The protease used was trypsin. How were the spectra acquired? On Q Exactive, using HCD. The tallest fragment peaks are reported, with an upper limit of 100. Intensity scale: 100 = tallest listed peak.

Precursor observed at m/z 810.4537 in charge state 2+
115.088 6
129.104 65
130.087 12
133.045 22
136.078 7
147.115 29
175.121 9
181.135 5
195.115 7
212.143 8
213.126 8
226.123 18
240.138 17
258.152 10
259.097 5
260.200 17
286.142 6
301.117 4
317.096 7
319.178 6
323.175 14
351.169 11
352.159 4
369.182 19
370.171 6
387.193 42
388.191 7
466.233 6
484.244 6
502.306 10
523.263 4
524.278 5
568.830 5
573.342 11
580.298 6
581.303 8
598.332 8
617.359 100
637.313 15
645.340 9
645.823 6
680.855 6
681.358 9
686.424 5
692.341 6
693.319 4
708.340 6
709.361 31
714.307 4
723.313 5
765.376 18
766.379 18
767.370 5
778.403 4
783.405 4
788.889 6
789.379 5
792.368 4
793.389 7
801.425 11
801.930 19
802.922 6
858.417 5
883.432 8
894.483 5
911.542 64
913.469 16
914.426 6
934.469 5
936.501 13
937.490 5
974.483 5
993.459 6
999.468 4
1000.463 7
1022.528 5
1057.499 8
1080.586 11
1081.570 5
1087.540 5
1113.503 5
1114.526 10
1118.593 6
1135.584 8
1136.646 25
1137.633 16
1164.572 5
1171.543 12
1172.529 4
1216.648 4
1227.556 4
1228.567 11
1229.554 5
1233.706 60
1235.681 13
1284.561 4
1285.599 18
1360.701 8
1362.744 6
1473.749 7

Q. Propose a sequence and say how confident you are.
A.
* KEEPPQPQLANGALK - almost certain, 99%

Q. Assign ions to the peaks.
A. y1 147.12, y2 260.20, y5 502.31, y6 573.34, y7 686.42, y9 911.54, y11 1136.65, y11(2+) 568.83, y12 1233.71, y12(2+) 617.36, y13 1362.74, b2 258.15, b3 387.19, b4 484.24, b5 581.30, b6 709.36, b8 934.47, b9(2+) 524.28, b10 1118.59, b12(2+) 645.34, b13 1360.70, b13(2+) 680.86, y1-H2O 129.10, y1-NH3 130.09, b2-H2O 240.14, b3-H2O 369.18, b3-NH3 370.17, b4-H2O 466.23, b6-NH3 692.34, b7-NH3 789.38, p-NH3(2+) 801.93, PP internal 195.12, PQ internal 226.12, EE internal 259.10, PPQ internal 323.18, b13(2+) M+1 681.36

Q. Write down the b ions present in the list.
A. b2, b3, b4, b5, b6, b8, b9, b10, b12 and b13.